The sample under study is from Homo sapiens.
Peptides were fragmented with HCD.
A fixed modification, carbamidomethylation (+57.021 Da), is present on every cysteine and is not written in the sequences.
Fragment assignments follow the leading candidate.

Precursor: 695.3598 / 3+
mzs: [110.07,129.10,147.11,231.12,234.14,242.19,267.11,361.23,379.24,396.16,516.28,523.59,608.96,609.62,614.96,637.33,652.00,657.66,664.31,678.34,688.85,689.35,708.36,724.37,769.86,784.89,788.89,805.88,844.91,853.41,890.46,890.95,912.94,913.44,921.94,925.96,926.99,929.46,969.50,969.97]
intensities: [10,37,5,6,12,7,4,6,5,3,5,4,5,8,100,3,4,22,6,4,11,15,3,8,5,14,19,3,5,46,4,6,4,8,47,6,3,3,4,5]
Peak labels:
110.07,imm(H)
129.10,y1-H2O
147.11,y1
234.14,y2
242.19,b2
267.11,internal HE
361.23,b3-H2O
379.24,b3
516.28,y5
614.96,y17^3
637.33,b5
657.66,y18^3
688.85,y13^2
689.35,p-H2O^3
708.36,b6
724.37,y14^2
784.89,b14^2
788.89,y15^2
844.91,y16-NH3^2
853.41,y16^2
912.94,y17-H2O^2
921.94,y17^2
925.96,b17^2
929.46,y9
Interpretation: IKHEEAPGHRPTTNPNASK (0.99)
Protein match: Cysteine and glycine-rich protein 1 (CSRP1, P21291)
Residues: 90-108
Protein's organism: Homo sapiens
Residues the ladder does not order: P7-R10, P11-N14, P15-A17